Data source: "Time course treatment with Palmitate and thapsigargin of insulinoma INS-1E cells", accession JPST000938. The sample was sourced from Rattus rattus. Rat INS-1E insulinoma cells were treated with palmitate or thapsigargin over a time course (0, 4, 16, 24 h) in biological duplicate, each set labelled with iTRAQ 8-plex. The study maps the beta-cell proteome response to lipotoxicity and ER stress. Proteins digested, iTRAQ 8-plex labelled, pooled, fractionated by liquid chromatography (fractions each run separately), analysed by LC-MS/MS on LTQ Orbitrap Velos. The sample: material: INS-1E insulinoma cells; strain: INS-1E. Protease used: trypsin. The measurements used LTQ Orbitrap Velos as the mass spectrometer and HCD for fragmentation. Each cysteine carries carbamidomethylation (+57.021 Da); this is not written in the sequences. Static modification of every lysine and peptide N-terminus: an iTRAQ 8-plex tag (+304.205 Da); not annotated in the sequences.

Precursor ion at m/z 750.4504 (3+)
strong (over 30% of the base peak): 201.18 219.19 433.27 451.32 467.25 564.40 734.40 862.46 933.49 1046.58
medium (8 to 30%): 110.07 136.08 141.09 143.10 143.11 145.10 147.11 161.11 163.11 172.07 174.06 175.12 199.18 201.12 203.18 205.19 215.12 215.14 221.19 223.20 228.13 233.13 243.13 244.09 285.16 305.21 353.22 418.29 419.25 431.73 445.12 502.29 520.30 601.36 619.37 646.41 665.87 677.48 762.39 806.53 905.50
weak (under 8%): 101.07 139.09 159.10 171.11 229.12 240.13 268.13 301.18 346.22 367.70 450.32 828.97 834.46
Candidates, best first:
#1 QSVDQALLNGLELLK | 0.99
Modifications: only the fixed ones; Theoretical neutral mass: 2248.3252 Da; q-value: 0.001; Neutral mass: 2248.329 Da
Fragment assignments: 101.07 (Imm-Q) | 143.11 (int. GL-CO) | 171.11 (int. GL) | 172.07 (int. NG) | 215.14 (int. LE-CO) | 228.13 (int. LN) | 243.13 (int. LE) | 244.09 (int. DQ) | 285.16 (int. LNG) | 305.21 (whole tag) | 433.27 (b1+) | 451.32 (y1+) | 502.29 (b2-H2O+) | 520.30 (b2+) | 564.40 (y2+) | 601.36 (b3-H2O+) | 619.37 (b3+) | 677.48 (y3+) | 734.40 (b4+) | 806.53 (y4+) | 834.46 (a5+) | 862.46 (b5+) | 905.50 (a6+) | 933.49 (b6+) | 1046.58 (b7+)